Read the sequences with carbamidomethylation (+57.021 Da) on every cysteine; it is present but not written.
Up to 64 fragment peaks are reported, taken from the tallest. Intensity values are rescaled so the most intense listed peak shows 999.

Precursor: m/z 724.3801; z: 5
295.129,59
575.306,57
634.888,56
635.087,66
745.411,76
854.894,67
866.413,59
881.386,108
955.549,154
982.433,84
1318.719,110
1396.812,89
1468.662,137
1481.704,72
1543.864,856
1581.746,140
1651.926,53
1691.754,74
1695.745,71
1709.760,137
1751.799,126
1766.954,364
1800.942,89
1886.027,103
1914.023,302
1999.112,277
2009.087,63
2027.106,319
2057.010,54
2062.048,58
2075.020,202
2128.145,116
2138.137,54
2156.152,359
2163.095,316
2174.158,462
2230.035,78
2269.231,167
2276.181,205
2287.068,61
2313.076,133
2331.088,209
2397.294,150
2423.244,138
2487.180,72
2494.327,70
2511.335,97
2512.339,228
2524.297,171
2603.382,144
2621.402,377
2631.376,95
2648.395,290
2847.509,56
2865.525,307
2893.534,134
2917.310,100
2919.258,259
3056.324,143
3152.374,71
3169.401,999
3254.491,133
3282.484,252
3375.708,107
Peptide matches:
1. IKKIGDEYFTFITDCKDPKACTILLRGASKE: 60%
2. something unlisted: 40%
Observed mass: 3616.864 Da
Peak assignments:
- 1318.719: y12
- 1543.864: y14
- 2062.048: y18
- 2163.095: y19
- 2276.181: y20
- 2423.244: y21
- 2524.297: y22
- 2075.020: b17
- 2057.010: b17-18

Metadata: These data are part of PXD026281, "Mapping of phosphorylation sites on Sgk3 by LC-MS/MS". The sample under study is from Homo sapiens. Sample conditions: strain: HEK 293T cells (expression host); material: purified recombinant Sgk3 protein; extract: GluC digest. Proteins were digested with Glu-C. Mass spectrometer used: Q Exactive. Charge deconvolution was applied to those fragments whose charge was readable.